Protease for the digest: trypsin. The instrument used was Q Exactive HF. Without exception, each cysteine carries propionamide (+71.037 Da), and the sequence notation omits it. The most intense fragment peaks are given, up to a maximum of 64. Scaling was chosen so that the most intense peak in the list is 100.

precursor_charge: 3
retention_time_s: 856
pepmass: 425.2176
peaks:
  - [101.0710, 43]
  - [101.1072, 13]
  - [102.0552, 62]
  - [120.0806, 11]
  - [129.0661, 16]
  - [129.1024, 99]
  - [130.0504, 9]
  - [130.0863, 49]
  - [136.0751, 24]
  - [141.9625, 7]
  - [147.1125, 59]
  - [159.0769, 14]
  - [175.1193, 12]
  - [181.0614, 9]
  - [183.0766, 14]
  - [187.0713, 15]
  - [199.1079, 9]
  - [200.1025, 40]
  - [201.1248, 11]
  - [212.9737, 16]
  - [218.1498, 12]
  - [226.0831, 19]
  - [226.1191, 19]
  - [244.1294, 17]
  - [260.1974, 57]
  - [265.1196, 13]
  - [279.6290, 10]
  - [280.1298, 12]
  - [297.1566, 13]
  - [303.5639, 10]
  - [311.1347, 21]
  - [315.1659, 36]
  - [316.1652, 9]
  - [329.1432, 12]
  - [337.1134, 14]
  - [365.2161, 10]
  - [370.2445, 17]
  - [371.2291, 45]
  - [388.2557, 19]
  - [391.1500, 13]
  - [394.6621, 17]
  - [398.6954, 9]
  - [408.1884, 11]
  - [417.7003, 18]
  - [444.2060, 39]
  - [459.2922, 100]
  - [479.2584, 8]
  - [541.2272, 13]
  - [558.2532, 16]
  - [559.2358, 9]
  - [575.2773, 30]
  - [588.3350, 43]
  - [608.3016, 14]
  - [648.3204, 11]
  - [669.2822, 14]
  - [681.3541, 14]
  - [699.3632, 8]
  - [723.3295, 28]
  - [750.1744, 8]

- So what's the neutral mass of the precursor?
  Mass (neutral) 1272.631 Da, computed as (m/z − 1.00728) × 3.

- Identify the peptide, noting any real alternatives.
  1. KDAENQEAQLK: high, 99%

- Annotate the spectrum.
  147.1125: y1; 260.1974: y2; 388.2557: y3; 459.2922: y4; 588.3350: y5; 244.1294: b2; 315.1659: b3; 444.2060: b4; 558.2532: b5; 279.6290: b5^2+; 129.1024: y1-H2O; 130.0863: y1-NH3; 370.2445: y3-H2O; 371.2291: y3-NH3; 699.3632: y6-NH3; 226.1191: b2-H2O; 297.1566: b3-H2O; 541.2272: b5-NH3; 669.2822: b6-NH3; 101.1072: a1; 159.0769: DA-CO internal; 187.0713: DA internal; 200.1025: AQ internal; 311.1347: QEA-H2O internal; 329.1432: QEA internal; 101.0710: imm. Q; 102.0552: imm. E

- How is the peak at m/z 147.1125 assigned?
  The peak at m/z 147.1125 is assigned to y1, which represents the last residue (K), charge 1+.